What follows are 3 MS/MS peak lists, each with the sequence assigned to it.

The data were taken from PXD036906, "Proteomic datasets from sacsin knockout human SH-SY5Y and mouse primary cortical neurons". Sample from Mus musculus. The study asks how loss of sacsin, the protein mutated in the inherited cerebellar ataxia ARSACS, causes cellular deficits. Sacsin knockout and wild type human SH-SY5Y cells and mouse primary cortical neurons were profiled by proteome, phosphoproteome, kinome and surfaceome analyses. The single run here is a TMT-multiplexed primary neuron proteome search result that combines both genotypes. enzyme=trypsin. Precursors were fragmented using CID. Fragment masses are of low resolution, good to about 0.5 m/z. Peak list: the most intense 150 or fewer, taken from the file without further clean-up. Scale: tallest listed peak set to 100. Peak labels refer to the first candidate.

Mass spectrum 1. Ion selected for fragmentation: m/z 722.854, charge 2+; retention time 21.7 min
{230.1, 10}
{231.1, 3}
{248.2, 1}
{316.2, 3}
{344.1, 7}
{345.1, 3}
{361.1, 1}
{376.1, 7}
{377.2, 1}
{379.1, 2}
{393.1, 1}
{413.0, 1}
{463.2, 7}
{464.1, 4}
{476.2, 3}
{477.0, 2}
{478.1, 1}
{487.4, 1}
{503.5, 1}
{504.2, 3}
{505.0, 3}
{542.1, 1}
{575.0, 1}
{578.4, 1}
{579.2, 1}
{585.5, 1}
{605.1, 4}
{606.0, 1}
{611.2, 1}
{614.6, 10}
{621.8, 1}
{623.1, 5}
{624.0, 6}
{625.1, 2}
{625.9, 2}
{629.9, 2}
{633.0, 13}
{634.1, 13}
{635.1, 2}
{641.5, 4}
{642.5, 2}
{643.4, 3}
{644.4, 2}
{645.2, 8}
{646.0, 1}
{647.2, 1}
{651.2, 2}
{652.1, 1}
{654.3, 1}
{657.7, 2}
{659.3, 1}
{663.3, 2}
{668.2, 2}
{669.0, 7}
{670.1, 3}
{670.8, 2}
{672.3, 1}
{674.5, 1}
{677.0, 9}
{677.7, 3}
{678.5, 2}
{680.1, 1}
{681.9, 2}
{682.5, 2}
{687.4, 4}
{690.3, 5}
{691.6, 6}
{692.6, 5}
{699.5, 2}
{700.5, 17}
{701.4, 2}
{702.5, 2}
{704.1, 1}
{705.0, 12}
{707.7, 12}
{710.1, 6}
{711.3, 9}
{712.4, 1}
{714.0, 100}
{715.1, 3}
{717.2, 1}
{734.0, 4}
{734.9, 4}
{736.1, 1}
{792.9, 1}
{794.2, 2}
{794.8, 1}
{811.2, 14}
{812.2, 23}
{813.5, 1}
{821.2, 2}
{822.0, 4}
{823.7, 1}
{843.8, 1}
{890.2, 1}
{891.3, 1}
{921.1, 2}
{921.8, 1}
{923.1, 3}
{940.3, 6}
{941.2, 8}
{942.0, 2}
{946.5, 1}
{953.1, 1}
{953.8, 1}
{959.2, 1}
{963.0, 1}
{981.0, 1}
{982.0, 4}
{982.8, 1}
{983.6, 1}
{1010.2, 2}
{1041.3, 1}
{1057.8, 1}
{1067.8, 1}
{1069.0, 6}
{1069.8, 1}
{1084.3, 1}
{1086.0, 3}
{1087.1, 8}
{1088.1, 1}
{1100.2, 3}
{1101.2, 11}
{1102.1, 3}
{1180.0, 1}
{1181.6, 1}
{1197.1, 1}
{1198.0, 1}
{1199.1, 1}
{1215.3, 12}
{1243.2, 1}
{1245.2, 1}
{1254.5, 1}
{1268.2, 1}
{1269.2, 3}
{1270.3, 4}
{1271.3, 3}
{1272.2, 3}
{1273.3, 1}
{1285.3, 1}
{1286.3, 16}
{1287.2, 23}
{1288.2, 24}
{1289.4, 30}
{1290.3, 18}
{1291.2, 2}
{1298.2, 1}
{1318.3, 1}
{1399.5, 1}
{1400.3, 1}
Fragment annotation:
y1: 376.1
y2: 463.2
y3: 623.1
y4: 710.1
y5: 811.2
y6: 940.3
b1: 344.1
b2: 504.2
b3: 633.0
b4: 734.0
b5: 821.2
y5-NH3: 794.2
a1: 316.2
a2: 476.2
y1 isotope: 377.2
Candidate peptides:
#1 [+229.1629]-NC[+57.0215]ETSC[+57.0215]SK[+229.1629] with an M+1 precursor (confidence 0.99)
Chemical formula: C51[13C]8H100N14[15N]2O21S2; Bond coverage: 7 of 7

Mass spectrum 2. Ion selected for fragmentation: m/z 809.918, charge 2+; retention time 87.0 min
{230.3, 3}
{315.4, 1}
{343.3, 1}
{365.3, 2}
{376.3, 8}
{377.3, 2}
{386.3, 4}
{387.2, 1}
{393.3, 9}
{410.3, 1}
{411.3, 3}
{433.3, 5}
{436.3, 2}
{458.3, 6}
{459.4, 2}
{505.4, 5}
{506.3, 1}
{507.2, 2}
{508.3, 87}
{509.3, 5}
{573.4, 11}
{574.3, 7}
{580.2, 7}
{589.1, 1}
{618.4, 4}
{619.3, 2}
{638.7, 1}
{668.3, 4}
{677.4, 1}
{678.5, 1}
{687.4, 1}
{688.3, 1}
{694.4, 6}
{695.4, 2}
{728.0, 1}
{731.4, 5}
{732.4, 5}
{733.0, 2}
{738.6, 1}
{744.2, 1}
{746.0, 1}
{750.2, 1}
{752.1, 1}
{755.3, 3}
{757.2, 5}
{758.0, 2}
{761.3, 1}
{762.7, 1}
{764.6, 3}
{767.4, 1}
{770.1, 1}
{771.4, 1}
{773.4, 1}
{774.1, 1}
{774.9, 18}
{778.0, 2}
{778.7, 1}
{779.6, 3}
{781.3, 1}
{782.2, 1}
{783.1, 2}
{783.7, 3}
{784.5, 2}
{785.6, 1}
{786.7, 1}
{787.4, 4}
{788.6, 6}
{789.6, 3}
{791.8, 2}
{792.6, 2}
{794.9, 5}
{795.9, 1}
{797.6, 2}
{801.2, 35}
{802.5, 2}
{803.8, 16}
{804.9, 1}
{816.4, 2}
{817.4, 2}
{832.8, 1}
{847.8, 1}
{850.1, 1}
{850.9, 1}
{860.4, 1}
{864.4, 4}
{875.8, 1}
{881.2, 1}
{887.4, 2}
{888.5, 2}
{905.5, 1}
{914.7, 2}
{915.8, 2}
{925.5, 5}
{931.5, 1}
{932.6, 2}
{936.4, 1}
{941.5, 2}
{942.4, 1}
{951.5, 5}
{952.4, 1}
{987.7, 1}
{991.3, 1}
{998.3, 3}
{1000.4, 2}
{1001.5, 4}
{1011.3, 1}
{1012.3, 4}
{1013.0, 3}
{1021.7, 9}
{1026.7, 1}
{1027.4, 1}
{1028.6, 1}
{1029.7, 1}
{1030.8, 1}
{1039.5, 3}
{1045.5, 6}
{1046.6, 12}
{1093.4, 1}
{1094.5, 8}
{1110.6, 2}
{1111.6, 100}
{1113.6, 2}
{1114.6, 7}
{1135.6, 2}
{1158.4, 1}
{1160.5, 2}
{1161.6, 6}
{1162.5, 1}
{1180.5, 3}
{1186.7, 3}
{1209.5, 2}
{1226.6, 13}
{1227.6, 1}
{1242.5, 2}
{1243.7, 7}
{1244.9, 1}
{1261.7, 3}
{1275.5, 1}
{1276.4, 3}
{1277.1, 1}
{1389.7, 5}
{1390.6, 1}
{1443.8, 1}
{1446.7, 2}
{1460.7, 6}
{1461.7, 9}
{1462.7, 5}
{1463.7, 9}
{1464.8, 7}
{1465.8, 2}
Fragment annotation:
y1: 376.3
y2: 433.3
y3: 580.2
y4: 694.4
y8: 1111.6
y9: 1226.6
b1: 393.3
b2: 508.3
b3: 668.3
b4: 755.3
b6: 925.5
b7: 1039.5
b8: 1186.7
b9: 1243.7
y8-NH3: 1094.5
a1: 365.3
precursor-H2O²⁺: 801.2
y1 isotope: 377.3
b2 isotope: 509.3
y4 isotope: 695.4
y9 isotope: 1227.6
b9 isotope: 1244.9
Candidate peptides:
#1 [+229.1629]-YN[+0.9840]C[+57.0215]SGLNFGK[+229.1629] (confidence 0.99)
Chemical formula: C66[13C]8H113N15[15N]2O21S; Bond coverage: 8 of 9

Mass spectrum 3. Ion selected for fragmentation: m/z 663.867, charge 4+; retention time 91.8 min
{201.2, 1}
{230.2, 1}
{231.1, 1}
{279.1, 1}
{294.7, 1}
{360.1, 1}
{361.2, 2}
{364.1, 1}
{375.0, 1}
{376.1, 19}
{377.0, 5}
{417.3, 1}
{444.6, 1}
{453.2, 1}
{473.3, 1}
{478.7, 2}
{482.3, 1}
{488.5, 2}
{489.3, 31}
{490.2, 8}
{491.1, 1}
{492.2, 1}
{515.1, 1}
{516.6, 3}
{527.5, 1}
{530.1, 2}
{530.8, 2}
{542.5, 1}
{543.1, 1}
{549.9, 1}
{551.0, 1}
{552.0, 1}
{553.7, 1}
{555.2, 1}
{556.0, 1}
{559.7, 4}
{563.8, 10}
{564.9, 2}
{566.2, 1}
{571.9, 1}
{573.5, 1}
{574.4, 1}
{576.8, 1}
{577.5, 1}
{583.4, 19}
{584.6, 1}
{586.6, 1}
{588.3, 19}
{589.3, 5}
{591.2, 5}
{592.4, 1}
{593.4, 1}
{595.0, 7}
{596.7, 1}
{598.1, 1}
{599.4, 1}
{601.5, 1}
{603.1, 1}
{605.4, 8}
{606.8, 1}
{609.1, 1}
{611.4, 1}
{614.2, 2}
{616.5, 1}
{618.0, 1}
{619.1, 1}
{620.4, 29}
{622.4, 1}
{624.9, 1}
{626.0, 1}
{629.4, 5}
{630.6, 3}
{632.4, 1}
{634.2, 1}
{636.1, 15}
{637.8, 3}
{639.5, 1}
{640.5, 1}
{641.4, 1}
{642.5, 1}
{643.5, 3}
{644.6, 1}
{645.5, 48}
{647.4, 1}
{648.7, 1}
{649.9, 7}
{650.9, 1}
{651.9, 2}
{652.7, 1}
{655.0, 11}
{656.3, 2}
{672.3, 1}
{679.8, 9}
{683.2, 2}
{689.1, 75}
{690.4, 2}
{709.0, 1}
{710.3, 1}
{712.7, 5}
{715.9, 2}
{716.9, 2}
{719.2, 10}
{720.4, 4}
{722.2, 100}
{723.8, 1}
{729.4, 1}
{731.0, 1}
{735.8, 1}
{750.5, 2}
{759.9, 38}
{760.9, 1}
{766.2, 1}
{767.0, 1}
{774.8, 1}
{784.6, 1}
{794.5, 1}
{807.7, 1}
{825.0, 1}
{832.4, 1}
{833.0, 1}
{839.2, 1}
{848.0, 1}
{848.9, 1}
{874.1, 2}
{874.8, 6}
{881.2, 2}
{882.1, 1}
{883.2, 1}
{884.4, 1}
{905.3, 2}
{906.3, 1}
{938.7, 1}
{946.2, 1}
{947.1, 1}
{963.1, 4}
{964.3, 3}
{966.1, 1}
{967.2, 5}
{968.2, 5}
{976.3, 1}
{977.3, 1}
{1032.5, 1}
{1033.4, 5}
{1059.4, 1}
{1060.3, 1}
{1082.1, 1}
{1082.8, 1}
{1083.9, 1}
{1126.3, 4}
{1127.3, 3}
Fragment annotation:
y1: 376.1
y2: 489.3
y3: 588.3
y4: 719.2
y5: 905.3
y9²⁺: 679.8
b11²⁺: 874.8
b11³⁺: 583.4
b12³⁺: 645.5
b13²⁺: 1033.4
b13³⁺: 689.1
b14³⁺: 722.2
b15³⁺: 759.9
y2 isotope: 490.2
y3 isotope: 589.3
y4 isotope: 720.4
y5 isotope: 906.3
Candidate peptides:
#1 [+229.1629]-FFLEN[+0.9840]GK[+229.1629]HDEAWMVLK[+229.1629] (confidence 0.85)
Chemical formula: C116[13C]12H193N24[15N]3O31S; Bond coverage: 6 of 15